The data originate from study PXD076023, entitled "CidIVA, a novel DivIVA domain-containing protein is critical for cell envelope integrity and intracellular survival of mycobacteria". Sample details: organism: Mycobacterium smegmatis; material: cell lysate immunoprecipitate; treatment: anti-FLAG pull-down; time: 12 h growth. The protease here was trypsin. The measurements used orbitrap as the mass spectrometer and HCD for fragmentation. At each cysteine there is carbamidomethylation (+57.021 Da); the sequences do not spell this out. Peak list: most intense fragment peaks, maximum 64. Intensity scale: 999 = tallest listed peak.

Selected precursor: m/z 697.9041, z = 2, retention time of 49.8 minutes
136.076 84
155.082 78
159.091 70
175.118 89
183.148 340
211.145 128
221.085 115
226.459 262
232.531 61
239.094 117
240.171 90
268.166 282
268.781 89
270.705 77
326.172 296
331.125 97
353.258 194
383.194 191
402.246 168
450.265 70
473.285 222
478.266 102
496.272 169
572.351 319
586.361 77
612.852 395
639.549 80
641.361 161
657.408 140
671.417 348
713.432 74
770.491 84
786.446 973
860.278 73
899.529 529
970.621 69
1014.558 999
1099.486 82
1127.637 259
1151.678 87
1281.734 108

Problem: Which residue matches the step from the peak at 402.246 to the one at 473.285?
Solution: The difference is 71.039, which corresponds to alanine (A), residue mass 71.037.

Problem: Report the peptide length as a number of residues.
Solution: Number of residues: 14.

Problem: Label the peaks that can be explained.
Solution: y1+ +R 175.118, y4+ +GVA 402.246, y5+ +A 473.285, y6+ +V 572.351, y7+ +V 671.417, y8+ +D 786.446, y9+ +I 899.529, y9++ 450.265, y10+ +D 1014.558, y11+ +L 1127.637, y12++ +P 612.852, y13+ +G 1281.734, y13++ 641.361, b3+ +LGP 268.166, b5+ +LD 496.272, b5-H2O+ 478.266, a3+ 240.171, GP internal 155.082, PL-CO internal 183.148, PL internal 211.145, PLD internal 326.172, GPLD internal 383.194

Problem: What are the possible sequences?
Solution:
- LGPLDIDVVAGVAR, very high, 99%

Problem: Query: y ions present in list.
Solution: y1, y4, y5, y6, y7, y8, y9, y10, y11, y12 and y13.

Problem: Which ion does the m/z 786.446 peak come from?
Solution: Assignment for m/z 786.446: y8+, i.e. the last 8 residues (DVVAGVAR), charge 1+.

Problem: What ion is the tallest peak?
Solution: Identity of m/z 1014.558: y10+ - the last 10 residues (DIDVVAGVAR), charge 1+.

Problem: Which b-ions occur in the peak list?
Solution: b3 and b5.